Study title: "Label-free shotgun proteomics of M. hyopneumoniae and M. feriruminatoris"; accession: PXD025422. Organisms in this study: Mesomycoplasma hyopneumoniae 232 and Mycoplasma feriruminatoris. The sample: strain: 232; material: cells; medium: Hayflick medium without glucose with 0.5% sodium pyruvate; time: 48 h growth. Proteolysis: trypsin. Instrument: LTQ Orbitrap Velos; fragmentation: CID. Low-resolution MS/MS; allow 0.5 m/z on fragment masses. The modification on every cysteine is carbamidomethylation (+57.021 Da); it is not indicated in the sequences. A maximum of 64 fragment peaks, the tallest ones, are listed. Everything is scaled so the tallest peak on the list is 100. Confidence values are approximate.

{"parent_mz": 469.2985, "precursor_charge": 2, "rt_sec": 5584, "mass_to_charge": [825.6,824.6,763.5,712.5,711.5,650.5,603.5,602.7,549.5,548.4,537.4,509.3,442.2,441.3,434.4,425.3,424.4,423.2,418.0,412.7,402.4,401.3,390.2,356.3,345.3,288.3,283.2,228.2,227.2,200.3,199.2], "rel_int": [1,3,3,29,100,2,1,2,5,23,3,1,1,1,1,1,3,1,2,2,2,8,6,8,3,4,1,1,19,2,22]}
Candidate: LLYFILR (fairly high)
Theoretical neutral mass: 936.5797 Da
Mass error: +3.0 ppm
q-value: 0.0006
Protein match: Protein p97 cilium adhesin (P97, Q601L9)
Position in protein: 1071-1077
Organism: Mesomycoplasma hyopneumoniae
Measured neutral mass: 936.582 Da
Peak labels: 199.2: a2, 227.2: b2, 288.3: y2, 356.3: y5++, 390.2: b3, 401.3: y3, 402.4: y3 M+1, 537.4: b4, 548.4: y4, 549.5: y4 M+1, 711.5: y5, 712.5: y5 M+1, 763.5: b6, 824.6: y6, 825.6: y6 M+1